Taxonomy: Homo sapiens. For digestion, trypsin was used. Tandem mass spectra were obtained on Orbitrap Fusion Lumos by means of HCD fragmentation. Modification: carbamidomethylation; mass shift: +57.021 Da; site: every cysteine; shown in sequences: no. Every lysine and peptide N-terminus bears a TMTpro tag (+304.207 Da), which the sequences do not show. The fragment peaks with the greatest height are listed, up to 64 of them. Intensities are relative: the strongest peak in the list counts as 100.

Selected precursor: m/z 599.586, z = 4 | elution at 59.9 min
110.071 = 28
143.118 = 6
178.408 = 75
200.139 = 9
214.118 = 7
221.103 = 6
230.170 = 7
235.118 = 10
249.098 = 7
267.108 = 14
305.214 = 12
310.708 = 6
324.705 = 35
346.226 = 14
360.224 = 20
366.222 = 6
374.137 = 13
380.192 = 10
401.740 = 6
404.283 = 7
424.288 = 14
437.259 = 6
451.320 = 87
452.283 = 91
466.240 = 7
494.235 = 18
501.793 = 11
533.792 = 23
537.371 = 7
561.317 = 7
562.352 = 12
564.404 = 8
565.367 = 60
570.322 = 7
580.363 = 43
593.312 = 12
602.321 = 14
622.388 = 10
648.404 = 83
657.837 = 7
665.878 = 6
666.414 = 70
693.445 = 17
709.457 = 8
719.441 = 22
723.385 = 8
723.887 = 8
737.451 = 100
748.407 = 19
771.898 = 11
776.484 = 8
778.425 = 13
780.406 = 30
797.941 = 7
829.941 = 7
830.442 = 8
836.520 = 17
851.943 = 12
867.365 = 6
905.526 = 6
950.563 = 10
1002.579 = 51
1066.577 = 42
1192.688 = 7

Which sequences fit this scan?
FLTAVNLEHPEM[Oxidation]LEK, very strong, 99%

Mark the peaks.
H immonium = 110.071; int VN = 214.118; int HP = 235.118; int EH-H2O = 249.098; int EH = 267.108; intact tag = 305.214; int PEM[Oxidation] = 374.137; int LEH = 380.192; a1 = 424.288; y1 = 451.320; b1 = 452.283; int NLEH = 494.235; y6-CH4SO++ = 501.793; y6++ = 533.792; a2 = 537.371; y2-H2O = 562.352; b2 = 565.367; y7-CH4SO++ = 570.322; y2 = 580.363; y7-H2O++ = 593.312; y7++ = 602.321; b3-H2O = 648.404; y8-H2O++ = 657.837; b3 = 666.414; y3 = 693.445; a4 = 709.457; b4-H2O = 719.441; y9++ = 723.385; y9++ iso1 = 723.887; b4 = 737.451; y10-CH4SO++ = 748.407; y10-NH3++ = 771.898; y4-CH4SO = 776.484; b11++ = 778.425; y10++ = 780.406; y11-CH4SO++ = 797.941; y11++ = 829.941; y11++ iso1 = 830.442; b5 = 836.520; b12++ = 851.943; y5-CH4SO = 905.526; b6 = 950.563; y6-CH4SO = 1002.579; y6 = 1066.577; b8 = 1192.688